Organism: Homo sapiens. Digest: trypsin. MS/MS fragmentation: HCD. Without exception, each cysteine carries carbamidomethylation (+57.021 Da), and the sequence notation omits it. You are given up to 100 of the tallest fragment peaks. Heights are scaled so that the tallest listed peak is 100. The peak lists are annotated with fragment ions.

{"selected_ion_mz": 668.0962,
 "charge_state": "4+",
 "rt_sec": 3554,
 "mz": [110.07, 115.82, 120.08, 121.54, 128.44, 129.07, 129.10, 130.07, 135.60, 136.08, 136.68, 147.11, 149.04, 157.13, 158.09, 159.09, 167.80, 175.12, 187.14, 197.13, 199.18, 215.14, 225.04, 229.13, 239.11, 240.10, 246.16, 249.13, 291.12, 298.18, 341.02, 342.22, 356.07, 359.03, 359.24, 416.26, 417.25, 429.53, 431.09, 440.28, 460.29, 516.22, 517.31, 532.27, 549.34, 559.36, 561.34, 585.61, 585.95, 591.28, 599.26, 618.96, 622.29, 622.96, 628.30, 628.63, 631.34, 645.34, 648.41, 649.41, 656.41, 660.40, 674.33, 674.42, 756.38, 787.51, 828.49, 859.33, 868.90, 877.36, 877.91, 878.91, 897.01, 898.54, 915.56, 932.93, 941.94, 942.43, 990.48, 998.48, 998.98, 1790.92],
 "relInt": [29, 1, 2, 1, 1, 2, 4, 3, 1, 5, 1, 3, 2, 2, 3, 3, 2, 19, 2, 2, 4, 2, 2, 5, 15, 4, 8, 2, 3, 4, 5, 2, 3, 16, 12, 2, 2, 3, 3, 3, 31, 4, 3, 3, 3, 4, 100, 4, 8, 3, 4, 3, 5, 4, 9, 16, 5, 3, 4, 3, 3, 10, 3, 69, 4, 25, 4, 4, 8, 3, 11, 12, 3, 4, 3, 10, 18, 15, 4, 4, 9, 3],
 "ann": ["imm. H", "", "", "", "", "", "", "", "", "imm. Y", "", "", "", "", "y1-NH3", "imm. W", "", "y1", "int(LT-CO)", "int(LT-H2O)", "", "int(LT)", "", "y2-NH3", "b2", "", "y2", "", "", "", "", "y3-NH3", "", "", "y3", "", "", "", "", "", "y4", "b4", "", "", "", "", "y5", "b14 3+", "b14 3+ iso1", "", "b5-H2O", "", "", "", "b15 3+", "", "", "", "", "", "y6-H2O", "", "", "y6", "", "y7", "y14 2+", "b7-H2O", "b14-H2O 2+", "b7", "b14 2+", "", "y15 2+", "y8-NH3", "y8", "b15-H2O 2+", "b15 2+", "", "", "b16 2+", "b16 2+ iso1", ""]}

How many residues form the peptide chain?
The peptide has 22 residues.

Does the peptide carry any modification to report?
Negative.

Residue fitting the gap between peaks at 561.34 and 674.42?
Observed 113.08, residue mass 113.08, matched to leucine or isoleucine (L/I).

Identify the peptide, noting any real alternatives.
1. HTNYTMEHIRVGWEQLLTTIAR, probability 0.99

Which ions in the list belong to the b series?
b2, b4, b7, b14, b15 and b16.

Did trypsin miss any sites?
Cleavage did not occur after R10; the total is 1.